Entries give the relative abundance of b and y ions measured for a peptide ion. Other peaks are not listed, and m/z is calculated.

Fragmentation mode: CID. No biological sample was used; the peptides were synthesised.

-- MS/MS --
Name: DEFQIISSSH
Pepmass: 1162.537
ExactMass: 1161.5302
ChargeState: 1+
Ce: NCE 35
Product m/z          RA  annotation
    330.141           4          y3
    392.145          16          b3
    417.173          69          y4
    520.204          42          b4
    530.257          86          y5
    633.288         100          b5
    643.341          43          y6
    746.372          68          b6
    771.400          27          y7
    833.404          55          b7
    918.468          67          y8
    920.436          21          b8
   1007.468          24          b9
   1047.510          72          y9

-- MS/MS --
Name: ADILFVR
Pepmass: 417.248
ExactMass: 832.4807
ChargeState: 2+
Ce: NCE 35
Product m/z          RA  annotation
    175.119          26          y1
    187.071          17          b2
    274.187          19          y2
    300.155          74          b3
    324.216          47       y5 2+
    381.729           4       y6 2+
    421.256          10          y3
    534.340         100          y4
    560.308          13          b5
    647.424          51          y5
    659.376           8          b6
    762.451           2          y6

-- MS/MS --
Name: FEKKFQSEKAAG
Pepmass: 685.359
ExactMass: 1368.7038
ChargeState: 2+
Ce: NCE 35
Product m/z          RA  annotation
    277.118           3          b2
    346.208           4          y4
    405.213           2          b3
    475.251           1          y5
    483.256           2       y9 2+
    512.759           1       b8 2+
    533.308           5          b4
    547.304          40      y10 2+
    562.283           7          y6
    576.806          31       b9 2+
    611.825           1      y11 2+
    612.325          52      b10 2+
    647.843         100      b11 2+
    808.435           8          b6
    837.410          16          y8
    895.467           2          b7
    965.505          14          y9
   1024.510          10          b8
   1093.600           3         y10
   1152.605           4          b9

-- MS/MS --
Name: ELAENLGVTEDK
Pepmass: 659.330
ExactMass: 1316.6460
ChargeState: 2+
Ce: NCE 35
Product m/z          RA  annotation
    243.134           4          b2
    262.140          10          y2
    314.171           2          b3
    391.182           9          y3
    443.214           4          b4
    492.230         100          y4
    502.748           4       y9 2+
    538.267          12      y10 2+
    557.257           3          b5
    591.298          12          y5
    594.809           1      y11 2+
    648.320          90          y6
    670.341           5          b6
    727.362           2          b7
    761.404          23          y7
    826.430           9          b8
    875.447          42          y8
    927.478           3          b9
   1004.490          18          y9
   1056.521           3         b10
   1075.527          30         y10
   1171.548           2         b11

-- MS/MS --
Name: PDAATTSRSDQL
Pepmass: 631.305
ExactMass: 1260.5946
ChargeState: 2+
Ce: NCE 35
Product m/z          RA  annotation
    213.087          26          b2
    260.160          10          y2
    284.124          37          b3
    355.161          25          b4
    375.187           2          y3
    400.698           1       b8 2+
    444.215           3       b9 2+
    456.209          11          b5
    462.219           4          y4
    501.728          26      b10 2+
    525.265           5      y10 2+
    557.257          29          b6
    565.757          83      b11 2+
    582.778           2      y11 2+
    618.321          12          y5
    705.353          39          y6
    800.390          24          b8
    806.400          73          y7
    887.422          12          b9
    907.448         100          y8
    978.485          38          y9
   1002.449          57         b10
   1049.522          43         y10
   1130.507           3         b11
   1164.549          13         y11

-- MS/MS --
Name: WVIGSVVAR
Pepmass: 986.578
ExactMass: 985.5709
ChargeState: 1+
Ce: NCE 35
Product m/z          RA  annotation
    286.155          49          b2
    345.224          17          y3
    399.239          30          b3
    444.293          28          y4
    456.261          57          b4
    531.325          43          y5
    543.293          38          b5
    588.346          62          y6
    642.361         100          b6
    701.430          51          y7
    741.429          92          b7
    800.499          19          y8
    812.466          23          b8